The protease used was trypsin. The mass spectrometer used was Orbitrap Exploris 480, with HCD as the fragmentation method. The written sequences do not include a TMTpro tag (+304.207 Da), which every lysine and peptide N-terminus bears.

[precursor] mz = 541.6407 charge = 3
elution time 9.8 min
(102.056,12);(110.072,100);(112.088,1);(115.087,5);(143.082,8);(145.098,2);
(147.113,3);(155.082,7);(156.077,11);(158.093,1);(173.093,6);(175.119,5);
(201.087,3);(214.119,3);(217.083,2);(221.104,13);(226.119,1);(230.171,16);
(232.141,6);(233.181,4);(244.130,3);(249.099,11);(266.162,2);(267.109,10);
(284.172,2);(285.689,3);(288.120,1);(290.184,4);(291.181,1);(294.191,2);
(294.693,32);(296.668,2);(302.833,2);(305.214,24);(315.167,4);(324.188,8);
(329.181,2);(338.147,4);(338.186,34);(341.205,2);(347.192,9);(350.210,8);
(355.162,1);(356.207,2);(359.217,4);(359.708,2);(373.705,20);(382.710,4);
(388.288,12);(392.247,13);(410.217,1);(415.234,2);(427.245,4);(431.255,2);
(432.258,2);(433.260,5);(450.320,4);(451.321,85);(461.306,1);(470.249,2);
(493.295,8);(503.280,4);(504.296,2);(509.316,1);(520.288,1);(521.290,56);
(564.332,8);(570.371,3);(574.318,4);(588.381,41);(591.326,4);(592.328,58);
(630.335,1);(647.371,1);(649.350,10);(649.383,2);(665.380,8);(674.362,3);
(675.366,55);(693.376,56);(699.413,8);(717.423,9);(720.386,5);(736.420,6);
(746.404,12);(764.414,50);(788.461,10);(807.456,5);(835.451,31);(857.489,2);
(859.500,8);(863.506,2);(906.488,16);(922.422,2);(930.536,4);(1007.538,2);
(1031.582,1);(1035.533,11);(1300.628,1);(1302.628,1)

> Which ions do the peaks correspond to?
451.321 is y1 +K; 588.381 is y2 +H; 294.693 is y2(2+); 717.423 is y3 +E; 359.217 is y3(2+); 788.461 is y4 +A; 859.500 is y5 +A; 930.536 is y6 +A; 1031.582 is y7 +T; 392.247 is b1 +S; 521.290 is b2 +E; 592.328 is b3 +A; 693.376 is b4 +T; 764.414 is b5 +A; 835.451 is b6 +A; 906.488 is b7 +A; 1035.533 is b8 +E; 570.371 is y2-H2O; 699.413 is y3-H2O; 350.210 is y3-H2O(2+); 503.280 is b2-H2O; 574.318 is b3-H2O; 675.366 is b4-H2O; 746.404 is b5-H2O; 493.295 is a2; 564.332 is a3; 665.380 is a4; 736.420 is a5; 807.456 is a6; 1007.538 is a8; 115.087 is int(AA-CO); 143.082 is int(AA); 145.098 is int(AT-CO); 155.082 is int(AT-H2O); 173.093 is int(AT); 201.087 is int(EA); 214.119 is int(AAA); 226.119 is int(ATA-H2O); 244.130 is int(ATA); 249.099 is int(EH-H2O); 267.109 is int(EH); 315.167 is int(ATAA); 338.147 is int(AEH); 102.056 is Imm-E; 110.072 is Imm-H; 305.214 is intact tag

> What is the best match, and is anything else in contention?
SEATAAAEHK [0.99]

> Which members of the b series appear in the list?
b1, b2, b3, b4, b5, b6, b7 and b8.